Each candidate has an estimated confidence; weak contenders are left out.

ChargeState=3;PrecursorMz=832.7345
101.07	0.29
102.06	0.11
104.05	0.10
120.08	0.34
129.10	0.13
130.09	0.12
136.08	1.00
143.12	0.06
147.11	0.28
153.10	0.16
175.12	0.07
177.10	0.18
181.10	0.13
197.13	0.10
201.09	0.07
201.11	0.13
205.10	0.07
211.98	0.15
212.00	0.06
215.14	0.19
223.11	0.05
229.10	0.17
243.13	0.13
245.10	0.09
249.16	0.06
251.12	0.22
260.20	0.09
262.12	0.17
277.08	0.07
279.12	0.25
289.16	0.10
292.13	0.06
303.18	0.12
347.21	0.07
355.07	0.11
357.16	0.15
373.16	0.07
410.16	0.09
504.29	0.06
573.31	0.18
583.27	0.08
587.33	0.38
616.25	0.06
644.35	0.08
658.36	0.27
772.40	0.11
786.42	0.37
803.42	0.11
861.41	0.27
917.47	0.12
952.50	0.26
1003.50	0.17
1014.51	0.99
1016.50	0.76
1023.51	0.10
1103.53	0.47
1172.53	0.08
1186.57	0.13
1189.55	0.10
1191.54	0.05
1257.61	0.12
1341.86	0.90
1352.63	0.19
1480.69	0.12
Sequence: GFGILNHTFDSYQPM[Oxidation]QAGQVGGR
Confidence in the match: 85%
Molecular formula: C109H162N32O34S; Calculated monoisotopic mass: 2495.1652 Da; Error: +6.6 ppm; Intensity explained: 35%; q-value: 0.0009; Source protein: Large ribosomal subunit assembly factor BipA (bipA, O07631); Observed mass: 2495.182 Da; Order taken from the database: G1-F2, I4-S11, P14-M15, G18-V20
Explained peaks: [(101.07, "imm(Q)"), (104.05, "imm(M)"), (120.08, "imm(F)"), (136.08, "imm(Y)"), (175.12, "y1"), (177.10, "a2"), (205.10, "b2"), (262.12, "b3"), (289.16, "y3"), (373.16, "QPM[Oxidation] internal"), (573.31, "y6"), (644.35, "y7"), (772.40, "y8"), (952.50, "y10-CH4SO"), (1016.50, "y10"), (1172.53, "b11-NH3"), (1189.55, "b11"), (1352.63, "b12"), (1480.69, "b13")]

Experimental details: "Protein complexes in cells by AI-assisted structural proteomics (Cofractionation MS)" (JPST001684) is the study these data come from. The sample was obtained from Bacillus subtilis subsp. subtilis str. 168. Conditions of this sample: strain: 168. The proteins were cleaved with trypsin. Acquired on Q Exactive.